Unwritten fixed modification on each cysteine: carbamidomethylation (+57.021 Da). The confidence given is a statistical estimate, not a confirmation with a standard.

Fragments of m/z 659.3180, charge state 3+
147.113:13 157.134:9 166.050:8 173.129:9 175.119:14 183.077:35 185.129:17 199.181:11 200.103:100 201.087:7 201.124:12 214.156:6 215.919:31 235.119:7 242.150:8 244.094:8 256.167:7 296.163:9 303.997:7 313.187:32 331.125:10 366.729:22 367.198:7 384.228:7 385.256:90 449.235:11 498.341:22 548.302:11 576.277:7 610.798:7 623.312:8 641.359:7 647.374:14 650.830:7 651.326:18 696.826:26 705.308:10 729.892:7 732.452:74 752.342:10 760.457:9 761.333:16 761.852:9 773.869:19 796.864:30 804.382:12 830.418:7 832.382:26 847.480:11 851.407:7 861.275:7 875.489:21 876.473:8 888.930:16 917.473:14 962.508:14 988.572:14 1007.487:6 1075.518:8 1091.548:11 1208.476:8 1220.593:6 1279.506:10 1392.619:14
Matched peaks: 157.134 internal LA-CO, 175.119 y1+, 183.077 b2-NH3+, 185.129 internal LA, 200.103 b2+, 201.087 internal AE, 214.156 internal QL-CO, 235.119 internal PH, 242.150 internal QL, 256.167 internal LAA, 296.163 b3-NH3+, 313.187 b3+, 366.729 y6++, 367.198 b4-NH3+, 384.228 b4+, 385.256 y3+, 498.341 y4+, 610.798 y10++, 623.312 b7-H2O+, 696.826 y12++, 732.452 y6+, 752.342 y13-H2O++, 796.864 y14++, 832.382 y15++, 847.480 y7+, 888.930 y16++, 962.508 y8+, 1091.548 y9+, 1220.593 y10+
Best match: AQLAAEGDEEDDPHLPLR (prob. 99%)
Formula: C83H130N24O32
Calculated monoisotopic mass: 1974.9283 Da
Bond coverage: 12 of 17
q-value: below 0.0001
Organism: Bos taurus
Residues whose order the peaks leave open: A1-Q2, A5-E6, G7-D8, P13-H14, P16-L17
Likely interfering peptide: SGGELDIVVTSNK (2+), giving 147.113 y1+, 331.125 b4+, 449.235 y4+, 548.302 y5+, 647.374 y6+, 760.457 y7+, 875.489 y8+, 988.572 y9+

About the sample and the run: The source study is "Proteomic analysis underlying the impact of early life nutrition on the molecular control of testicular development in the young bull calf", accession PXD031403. Species: Bos taurus. Sample conditions: material: testes parenchyma. Digestion: trypsin. The instrument in this experiment was Q Exactive; ions were fragmented by HCD.